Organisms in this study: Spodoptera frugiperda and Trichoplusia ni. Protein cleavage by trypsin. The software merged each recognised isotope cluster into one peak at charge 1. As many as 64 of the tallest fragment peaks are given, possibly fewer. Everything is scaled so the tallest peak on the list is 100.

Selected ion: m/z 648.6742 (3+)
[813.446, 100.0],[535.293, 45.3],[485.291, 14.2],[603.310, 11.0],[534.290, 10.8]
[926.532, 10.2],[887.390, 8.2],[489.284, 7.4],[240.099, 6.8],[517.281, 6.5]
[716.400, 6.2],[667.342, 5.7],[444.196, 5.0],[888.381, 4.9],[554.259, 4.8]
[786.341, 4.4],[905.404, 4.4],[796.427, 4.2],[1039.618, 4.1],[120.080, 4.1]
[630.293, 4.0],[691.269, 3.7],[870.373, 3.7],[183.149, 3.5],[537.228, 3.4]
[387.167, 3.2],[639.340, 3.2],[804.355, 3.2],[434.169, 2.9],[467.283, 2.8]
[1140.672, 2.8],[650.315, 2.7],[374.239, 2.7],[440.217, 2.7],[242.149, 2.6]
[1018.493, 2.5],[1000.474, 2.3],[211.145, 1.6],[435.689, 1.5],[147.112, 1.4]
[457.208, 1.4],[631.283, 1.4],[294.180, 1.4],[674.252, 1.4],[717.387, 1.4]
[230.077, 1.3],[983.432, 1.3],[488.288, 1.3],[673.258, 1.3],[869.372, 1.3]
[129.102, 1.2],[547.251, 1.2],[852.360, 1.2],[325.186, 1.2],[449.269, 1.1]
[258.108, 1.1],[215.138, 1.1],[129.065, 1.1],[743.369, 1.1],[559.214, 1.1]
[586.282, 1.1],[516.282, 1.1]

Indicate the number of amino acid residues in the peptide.
The peptide is 17 residues long.

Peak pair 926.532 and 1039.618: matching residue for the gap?
The residue mass of leucine or isoleucine (L/I) is 113.084, which matches the gap of 113.086.

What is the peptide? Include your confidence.
EQFGDNLTLLPLNDNIK, probability 0.99

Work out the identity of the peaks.
147.112 = y1 | 374.239 = y3 | 603.310 = y5 | 716.400 = y6 | 813.446 = y7 | 926.532 = y8 | 1039.618 = y9 | 1140.672 = y10 | 258.108 = b2 | 691.269 = b6 | 804.355 = b7 | 905.404 = b8 | 1018.493 = b9 | 129.102 = y1-H2O | 586.282 = y5-NH3 | 796.427 = y7-NH3 | 240.099 = b2-H2O | 387.167 = b3-H2O | 444.196 = b4-H2O | 559.214 = b5-H2O | 673.258 = b6-H2O | 674.252 = b6-NH3 | 786.341 = b7-H2O | 887.390 = b8-H2O | 888.381 = b8-NH3 | 1000.474 = b9-H2O | 183.149 = internal LP-CO | 211.145 = internal LP | 215.138 = internal LT | 230.077 = internal DN | 325.186 = internal PLN | 434.169 = internal FGDN | 440.217 = internal PLND | 457.208 = internal LNDN | 554.259 = internal PLNDN | 667.342 = internal PLNDNI | 120.080 = immonium F